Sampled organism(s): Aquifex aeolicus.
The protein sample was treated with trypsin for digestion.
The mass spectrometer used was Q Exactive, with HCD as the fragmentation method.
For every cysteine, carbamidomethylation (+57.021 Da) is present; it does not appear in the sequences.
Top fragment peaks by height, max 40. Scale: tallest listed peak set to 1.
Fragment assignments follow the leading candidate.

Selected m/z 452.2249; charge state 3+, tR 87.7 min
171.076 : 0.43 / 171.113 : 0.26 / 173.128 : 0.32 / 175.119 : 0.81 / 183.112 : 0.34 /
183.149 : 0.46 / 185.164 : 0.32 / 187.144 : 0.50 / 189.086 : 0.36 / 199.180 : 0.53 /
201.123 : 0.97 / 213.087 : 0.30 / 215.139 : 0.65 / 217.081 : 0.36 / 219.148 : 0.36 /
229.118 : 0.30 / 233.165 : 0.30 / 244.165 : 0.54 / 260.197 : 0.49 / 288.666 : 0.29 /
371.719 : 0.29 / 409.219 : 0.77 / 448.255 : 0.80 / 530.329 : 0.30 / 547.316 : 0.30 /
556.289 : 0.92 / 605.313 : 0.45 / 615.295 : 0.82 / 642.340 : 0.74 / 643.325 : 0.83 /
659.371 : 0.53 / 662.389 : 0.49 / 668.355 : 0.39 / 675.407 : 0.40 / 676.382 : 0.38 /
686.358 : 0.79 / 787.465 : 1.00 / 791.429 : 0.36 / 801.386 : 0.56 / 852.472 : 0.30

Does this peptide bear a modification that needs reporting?
No reportable modification.

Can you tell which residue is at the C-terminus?
Arginine, symbol R.

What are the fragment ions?
y1 +R (175.119); y3 +SF (409.219); y4 +F (556.289); y5 +S (643.325); b5 (615.295)

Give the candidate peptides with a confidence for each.
KEEIDPSFSFR
Chance of being right: 0.98

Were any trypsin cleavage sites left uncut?
1, after K1.